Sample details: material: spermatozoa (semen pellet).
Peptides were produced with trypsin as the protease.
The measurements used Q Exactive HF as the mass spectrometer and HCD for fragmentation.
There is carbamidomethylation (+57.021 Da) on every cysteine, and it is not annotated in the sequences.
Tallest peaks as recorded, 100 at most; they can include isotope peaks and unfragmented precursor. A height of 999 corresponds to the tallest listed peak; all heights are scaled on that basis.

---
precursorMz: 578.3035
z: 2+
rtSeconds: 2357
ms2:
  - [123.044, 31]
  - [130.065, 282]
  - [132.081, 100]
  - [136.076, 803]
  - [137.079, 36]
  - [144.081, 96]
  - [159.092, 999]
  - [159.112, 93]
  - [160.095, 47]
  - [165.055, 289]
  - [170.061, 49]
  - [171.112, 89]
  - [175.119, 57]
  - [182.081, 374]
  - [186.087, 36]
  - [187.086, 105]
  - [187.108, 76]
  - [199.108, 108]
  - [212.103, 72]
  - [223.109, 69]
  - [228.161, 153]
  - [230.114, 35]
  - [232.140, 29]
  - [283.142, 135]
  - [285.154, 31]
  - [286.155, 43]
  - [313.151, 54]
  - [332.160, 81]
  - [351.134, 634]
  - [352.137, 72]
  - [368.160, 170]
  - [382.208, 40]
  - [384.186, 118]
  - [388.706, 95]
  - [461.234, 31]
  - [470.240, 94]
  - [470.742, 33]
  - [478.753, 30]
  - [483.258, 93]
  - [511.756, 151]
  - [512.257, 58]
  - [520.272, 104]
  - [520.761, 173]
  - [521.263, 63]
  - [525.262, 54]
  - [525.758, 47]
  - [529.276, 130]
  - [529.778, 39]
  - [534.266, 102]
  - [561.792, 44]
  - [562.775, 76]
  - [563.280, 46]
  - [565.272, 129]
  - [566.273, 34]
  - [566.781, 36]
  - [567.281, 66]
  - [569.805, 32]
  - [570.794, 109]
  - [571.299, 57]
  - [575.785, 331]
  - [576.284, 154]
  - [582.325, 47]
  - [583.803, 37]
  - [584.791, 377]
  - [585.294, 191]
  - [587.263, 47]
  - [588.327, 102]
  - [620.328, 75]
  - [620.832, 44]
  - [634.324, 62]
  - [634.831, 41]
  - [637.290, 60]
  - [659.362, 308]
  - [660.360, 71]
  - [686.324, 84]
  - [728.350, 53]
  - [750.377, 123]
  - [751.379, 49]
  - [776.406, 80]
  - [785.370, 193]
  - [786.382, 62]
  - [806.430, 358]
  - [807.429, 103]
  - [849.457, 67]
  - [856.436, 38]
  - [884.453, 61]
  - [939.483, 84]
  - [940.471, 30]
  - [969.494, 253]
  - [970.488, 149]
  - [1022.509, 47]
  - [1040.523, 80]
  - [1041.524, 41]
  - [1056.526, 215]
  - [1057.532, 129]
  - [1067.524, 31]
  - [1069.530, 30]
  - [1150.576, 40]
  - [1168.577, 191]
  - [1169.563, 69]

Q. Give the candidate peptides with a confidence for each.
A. VSYFANWIR
How sure: confident

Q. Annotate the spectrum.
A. 136.076 [Y immonium]; 137.079 [Y immonium M+1]; 159.092 [W immonium]; 159.112 [a2]; 160.095 [W immonium M+1]; 175.119 [y1]; 187.108 [b2]; 286.155 [y4-NH3²⁺]; 332.160 [b3-H2O]; 588.327 [y4]; 659.362 [y5]; 660.360 [y5 M+1]; 806.430 [y6]; 807.429 [y6 M+1]; 969.494 [y7]; 1056.526 [y8]; 1057.532 [y8 M+1]

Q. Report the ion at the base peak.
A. m/z 159.092 is due to W immonium, that is, the immonium ion of tryptophan.

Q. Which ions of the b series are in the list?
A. b2.